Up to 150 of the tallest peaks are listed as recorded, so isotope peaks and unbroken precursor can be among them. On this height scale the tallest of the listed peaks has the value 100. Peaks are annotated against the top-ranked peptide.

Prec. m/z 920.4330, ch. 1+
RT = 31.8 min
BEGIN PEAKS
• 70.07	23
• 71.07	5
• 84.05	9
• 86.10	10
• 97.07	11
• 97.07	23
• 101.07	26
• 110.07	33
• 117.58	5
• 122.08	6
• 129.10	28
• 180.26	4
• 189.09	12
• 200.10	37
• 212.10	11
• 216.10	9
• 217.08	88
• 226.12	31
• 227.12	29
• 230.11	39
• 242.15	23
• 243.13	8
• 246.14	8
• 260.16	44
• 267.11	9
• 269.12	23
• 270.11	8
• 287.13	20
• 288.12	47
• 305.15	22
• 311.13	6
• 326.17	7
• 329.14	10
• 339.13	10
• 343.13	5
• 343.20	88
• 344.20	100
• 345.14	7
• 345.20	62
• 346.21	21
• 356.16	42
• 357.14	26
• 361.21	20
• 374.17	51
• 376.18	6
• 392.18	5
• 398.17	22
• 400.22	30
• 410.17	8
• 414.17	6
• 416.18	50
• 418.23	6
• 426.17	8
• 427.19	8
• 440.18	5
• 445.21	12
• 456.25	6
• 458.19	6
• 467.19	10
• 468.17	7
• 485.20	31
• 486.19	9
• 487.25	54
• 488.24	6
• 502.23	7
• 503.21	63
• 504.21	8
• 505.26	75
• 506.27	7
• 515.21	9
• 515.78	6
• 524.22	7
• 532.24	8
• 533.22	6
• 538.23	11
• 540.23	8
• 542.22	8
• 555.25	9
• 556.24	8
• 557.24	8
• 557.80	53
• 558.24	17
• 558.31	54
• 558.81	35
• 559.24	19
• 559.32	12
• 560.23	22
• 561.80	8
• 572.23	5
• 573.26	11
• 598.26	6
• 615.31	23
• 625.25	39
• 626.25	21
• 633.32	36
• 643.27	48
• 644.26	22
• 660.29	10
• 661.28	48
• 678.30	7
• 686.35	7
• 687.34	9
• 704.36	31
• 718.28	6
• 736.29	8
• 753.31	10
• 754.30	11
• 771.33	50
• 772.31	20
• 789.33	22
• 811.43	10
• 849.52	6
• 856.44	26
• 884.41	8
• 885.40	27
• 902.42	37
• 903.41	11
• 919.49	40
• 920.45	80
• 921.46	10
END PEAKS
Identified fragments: 84.05 immonium E-H2O, 86.10 immonium L/I, 101.07 immonium Q, 189.09 a2, 200.10 AQ internal, 212.10 TQ-H2O internal, 216.10 QS internal, 217.08 b2, 230.11 TQ internal, 242.15 y2-H2O, 260.16 y2, 269.12 AQS-H2O internal, 287.13 AQS internal, 288.12 b3, 311.13 EAQ-H2O internal, 329.14 EAQ internal, 343.20 y3-H2O, 361.21 y3, 374.17 QSGT internal, 398.17 b4-H2O, 400.22 y4-H2O, 416.18 b4, 418.23 y4, 485.20 b5-H2O, 486.19 b5-NH3, 487.25 y5-H2O, 503.21 b5, 504.21 b5 iso1, 505.26 y5, 506.27 y5 iso1, 542.22 b6-H2O, 560.23 b6, 615.31 y6-H2O, 633.32 y6, 643.27 b7-H2O, 661.28 b7, 686.35 y7-H2O, 687.34 y7-NH3, 704.36 y7, 771.33 b8-H2O, 772.31 b8-NH3, 789.33 b8, 902.42 p-H2O, 903.41 p-NH3
Putative peptide: SEAQSGTQL 99%
Chemical formula: C36H61N11O17; Precursor mass error: +1.1 ppm; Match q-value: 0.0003; Source protein: Cleavage and polyadenylation specificity factor subunit 1 (CPSF1, Q10570); Organism: Homo sapiens

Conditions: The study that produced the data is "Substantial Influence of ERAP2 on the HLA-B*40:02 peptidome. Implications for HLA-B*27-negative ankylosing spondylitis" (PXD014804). Organism of origin: Homo sapiens. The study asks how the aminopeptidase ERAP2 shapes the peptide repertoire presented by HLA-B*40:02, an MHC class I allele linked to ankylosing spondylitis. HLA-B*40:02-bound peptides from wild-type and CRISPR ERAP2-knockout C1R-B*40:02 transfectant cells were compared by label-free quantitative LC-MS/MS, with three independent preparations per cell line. These are peptides measured without any protease digest. Peptides were fragmented with HCD and the spectra were recorded on Q Exactive.